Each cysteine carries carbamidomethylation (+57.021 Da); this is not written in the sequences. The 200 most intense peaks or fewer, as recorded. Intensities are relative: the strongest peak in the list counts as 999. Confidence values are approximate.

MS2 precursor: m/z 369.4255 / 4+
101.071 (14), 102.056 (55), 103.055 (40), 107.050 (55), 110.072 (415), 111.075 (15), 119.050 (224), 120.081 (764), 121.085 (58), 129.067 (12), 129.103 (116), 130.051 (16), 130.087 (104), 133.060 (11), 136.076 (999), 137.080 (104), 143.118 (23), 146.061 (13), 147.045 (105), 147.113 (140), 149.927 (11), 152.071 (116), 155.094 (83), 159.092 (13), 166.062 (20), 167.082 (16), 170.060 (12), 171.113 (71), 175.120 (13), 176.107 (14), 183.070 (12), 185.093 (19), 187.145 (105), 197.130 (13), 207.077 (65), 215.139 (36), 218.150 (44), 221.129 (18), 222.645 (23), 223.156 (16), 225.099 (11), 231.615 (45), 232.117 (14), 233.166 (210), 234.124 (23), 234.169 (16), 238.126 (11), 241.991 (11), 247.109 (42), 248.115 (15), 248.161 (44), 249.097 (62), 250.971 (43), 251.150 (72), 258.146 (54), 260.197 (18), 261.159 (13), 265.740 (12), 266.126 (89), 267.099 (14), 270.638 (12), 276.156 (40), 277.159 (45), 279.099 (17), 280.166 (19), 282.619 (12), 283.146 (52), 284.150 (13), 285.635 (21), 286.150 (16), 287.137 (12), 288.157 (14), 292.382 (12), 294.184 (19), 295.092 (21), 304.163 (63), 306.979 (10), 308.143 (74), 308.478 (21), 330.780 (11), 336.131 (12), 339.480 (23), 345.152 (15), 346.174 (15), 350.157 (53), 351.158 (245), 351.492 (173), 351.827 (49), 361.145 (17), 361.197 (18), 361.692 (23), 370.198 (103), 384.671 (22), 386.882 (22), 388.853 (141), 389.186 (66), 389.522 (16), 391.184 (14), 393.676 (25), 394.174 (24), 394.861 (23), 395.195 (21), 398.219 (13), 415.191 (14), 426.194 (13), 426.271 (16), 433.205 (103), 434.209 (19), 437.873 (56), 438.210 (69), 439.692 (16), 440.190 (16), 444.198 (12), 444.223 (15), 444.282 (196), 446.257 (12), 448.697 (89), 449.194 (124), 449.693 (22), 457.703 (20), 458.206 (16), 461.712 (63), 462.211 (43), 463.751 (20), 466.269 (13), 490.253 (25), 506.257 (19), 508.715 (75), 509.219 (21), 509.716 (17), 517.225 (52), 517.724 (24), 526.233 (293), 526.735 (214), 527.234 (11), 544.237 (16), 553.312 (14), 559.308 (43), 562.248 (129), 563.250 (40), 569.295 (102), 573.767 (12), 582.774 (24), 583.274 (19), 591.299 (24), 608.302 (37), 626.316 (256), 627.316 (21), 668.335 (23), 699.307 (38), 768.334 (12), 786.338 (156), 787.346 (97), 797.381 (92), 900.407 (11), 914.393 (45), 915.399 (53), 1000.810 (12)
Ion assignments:
- 304.163: y2 +RE
- 433.205: y3 +E
- 562.248: y4 +E
- 699.307: y5 +H
- 350.157: y5++
- 786.338: y6 +S
- 393.676: y6++
- 914.393: y7 +Q
- 457.703: y7++
- 526.233: y8++ +H
- 351.158: y8+++
- 582.774: y9++ +L
- 388.853: y9+++
- 437.873: y10+++ +F
- 130.051: y1-H2O
- 286.150: y2-H2O
- 287.137: y2-NH3
- 415.191: y3-H2O
- 544.237: y4-H2O
- 768.334: y6-H2O
- 384.671: y6-H2O++
- 448.697: y7-H2O++
- 449.194: y7-NH3++
- 517.225: y8-H2O++
- 573.767: y9-H2O++
- 283.146: a2
- 223.156: int LH-CO
- 225.099: int SH
- 233.166: int FL-CO
- 251.150: int LH
- 261.159: int FL
- 266.126: int HQ
- 398.219: int FLH
- 101.071: Q immonium
- 102.056: E immonium
- 110.072: H immonium
- 120.081: F immonium
- 136.076: Y immonium
- 111.075: H immonium iso1
- 121.085: F immonium iso1
- 137.080: Y immonium iso1
- 234.169: int FL-CO iso1
- 284.150: a2 iso1
- 351.492: y8+++ iso1
- 351.827: y8+++ iso2
- 389.186: y9+++ iso1
- 389.522: y9+++ iso2
- 394.174: y6++ iso1
- 434.209: y3 iso1
- 438.210: y10+++ iso1
- 449.693: y7-NH3++ iso1
- 458.206: y7++ iso1
- 517.724: y8-H2O++ iso1
- 526.735: y8++ iso1
- 527.234: y8++ iso2
- 563.250: y4 iso1
- 583.274: y9++ iso1
- 787.346: y6 iso1
Match: YFLHQSHEERE (99%)
Matched intensity: 59% | Precursor neutral mass: 1473.673 Da

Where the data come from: Sample species: Homo sapiens. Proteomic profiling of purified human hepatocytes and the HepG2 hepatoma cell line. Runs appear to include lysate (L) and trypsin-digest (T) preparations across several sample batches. The sample: method: Q Exactive, LC-MS/MS. MS/MS fragmentation: HCD.